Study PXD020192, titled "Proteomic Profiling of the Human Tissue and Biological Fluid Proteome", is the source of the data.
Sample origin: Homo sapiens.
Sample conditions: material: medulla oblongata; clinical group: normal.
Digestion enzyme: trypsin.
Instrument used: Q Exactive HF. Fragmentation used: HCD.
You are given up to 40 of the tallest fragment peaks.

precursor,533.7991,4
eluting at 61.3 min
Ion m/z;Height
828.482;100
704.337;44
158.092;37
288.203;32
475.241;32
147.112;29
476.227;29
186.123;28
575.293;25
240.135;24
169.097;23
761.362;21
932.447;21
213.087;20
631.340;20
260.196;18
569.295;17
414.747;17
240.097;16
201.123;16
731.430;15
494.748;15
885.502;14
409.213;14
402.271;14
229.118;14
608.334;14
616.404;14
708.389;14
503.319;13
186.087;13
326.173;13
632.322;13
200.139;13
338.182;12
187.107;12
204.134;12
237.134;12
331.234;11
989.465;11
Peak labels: 147.112 is y1, 201.123 is internal VE-CO, 213.087 is internal PD, 229.118 is internal VE, 237.134 is internal VH, 240.097 is b2-NH3, 260.196 is y2, 326.173 is internal PDL, 331.234 is y3, 338.182 is b3-H2O, 402.271 is y4, 409.213 is b7-NH3²⁺, 414.747 is y8²⁺, 475.241 is b8²⁺, 476.227 is b4-NH3, 503.319 is y5, 569.295 is internal PDLTAA, 575.293 is b5-NH3, 616.404 is y6, 704.337 is b6-NH3, 731.430 is y7, 828.482 is y8, 932.447 is b8-NH3
ID: QQVHVELDVAK[Carbamidomethyl]PDLTAALK (confidence 0.30); alternatively QQVHVELD[Carbamidomethyl]VAKPDLTAALK (confidence 0.25); alternatively QQVHVE[Carbamidomethyl]LDVAKPDLTAALK (confidence 0.15); alternatively anything else (confidence 0.30)
The peaks do not settle the modification site.
Measured neutral mass: 2131.167 Da